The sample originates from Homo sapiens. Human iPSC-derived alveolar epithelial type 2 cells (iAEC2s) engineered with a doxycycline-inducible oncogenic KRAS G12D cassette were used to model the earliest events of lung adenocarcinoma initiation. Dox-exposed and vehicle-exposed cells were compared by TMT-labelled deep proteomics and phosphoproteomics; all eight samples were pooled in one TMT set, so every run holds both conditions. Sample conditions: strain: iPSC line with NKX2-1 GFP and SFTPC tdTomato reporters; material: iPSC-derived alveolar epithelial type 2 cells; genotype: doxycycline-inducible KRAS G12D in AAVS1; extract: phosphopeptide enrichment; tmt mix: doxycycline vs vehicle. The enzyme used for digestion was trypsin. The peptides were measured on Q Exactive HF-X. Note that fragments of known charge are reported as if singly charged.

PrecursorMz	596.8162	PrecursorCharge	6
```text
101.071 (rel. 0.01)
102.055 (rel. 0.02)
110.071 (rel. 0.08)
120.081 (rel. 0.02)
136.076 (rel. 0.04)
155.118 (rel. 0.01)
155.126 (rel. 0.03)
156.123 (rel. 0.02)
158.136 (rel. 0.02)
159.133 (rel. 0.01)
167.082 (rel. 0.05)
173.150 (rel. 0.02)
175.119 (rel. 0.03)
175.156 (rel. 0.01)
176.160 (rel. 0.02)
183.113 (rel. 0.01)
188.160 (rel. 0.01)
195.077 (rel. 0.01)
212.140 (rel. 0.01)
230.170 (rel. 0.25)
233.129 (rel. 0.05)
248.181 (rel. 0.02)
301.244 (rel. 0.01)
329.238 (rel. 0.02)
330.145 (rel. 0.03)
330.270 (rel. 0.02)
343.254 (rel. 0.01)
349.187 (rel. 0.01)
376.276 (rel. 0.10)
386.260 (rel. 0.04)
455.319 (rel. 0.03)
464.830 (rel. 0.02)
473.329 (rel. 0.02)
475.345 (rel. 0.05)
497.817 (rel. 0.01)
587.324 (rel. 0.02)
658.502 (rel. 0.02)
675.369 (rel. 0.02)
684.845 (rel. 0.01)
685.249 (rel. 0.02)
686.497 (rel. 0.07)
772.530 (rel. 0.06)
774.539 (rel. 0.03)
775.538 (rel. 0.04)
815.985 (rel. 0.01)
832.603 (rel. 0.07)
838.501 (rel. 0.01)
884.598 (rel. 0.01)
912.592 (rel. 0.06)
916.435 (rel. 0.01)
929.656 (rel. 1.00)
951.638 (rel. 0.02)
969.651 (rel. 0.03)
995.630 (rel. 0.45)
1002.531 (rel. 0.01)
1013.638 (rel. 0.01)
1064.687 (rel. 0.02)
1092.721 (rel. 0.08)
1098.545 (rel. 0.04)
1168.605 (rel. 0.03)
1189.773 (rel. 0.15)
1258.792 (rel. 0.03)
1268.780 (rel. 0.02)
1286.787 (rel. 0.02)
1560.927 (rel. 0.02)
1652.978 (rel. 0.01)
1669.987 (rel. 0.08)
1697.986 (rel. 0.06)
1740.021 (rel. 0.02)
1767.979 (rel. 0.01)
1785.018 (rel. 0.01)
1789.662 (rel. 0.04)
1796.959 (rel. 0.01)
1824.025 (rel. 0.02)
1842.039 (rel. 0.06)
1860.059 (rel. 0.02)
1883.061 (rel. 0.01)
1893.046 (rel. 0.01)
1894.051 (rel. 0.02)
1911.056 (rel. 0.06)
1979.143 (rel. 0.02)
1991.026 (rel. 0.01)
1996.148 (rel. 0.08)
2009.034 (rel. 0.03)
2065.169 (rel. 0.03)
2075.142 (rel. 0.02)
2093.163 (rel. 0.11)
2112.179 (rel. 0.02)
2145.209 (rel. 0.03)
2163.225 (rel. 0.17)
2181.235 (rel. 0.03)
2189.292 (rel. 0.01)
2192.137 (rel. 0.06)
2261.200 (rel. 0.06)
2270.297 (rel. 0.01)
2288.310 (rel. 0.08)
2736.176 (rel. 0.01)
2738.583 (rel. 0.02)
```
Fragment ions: 376.276 = y1; 475.345 = y2; 832.603 = y3; 929.656 = y4; 1092.721 = y5; 1189.773 = y6; 329.238 = b1; 686.497 = b2; 912.592 = b4; 1013.638 = b5; 1258.792 = y7-H3PO4; 995.630 = b5-H2O; 1560.927 = b10-H3PO4; 1697.986 = b11-H3PO4; 1785.018 = b12-H3PO4; 1842.039 = b13-H3PO4; 2009.034 = b14-H3PO4; 301.244 = a1; 658.502 = a2; 884.598 = a4; 455.319 = K(+229.16)P internal; 101.071 = imm Q; 102.055 = imm E; 110.071 = imm H; 136.076 = imm Y; 230.170 = whole tag
Peptide candidates: {"(+229.16)-VK(+229.16)PETPPRQS(+79.97)HSGS(+79.97)IS(+79.97)PYPK(+229.16)VK(+229.16)": "toss-up, 60%", "(+229.16)-VK(+229.16)PETPPRQSHS(+79.97)GS(+79.97)IS(+79.97)PYPK(+229.16)VK(+229.16)": "long shot, 20%", "(+229.16)-VK(+229.16)PET(+79.97)PPRQSHSGS(+79.97)IS(+79.97)PYPK(+229.16)VK(+229.16)": "long shot, 10%", "(+229.16)-VK(+229.16)PETPPRQS(+79.97)HS(+79.97)GSIS(+79.97)PYPK(+229.16)VK(+229.16)": "long shot, 5%"}
Too few site-determining ions to place the modification firmly.
Source protein: Serine/arginine repetitive matrix protein 2 (SRRM2, Q9UQ35) | Protein positions: 979-1000 | Observed mass: 3574.854 Da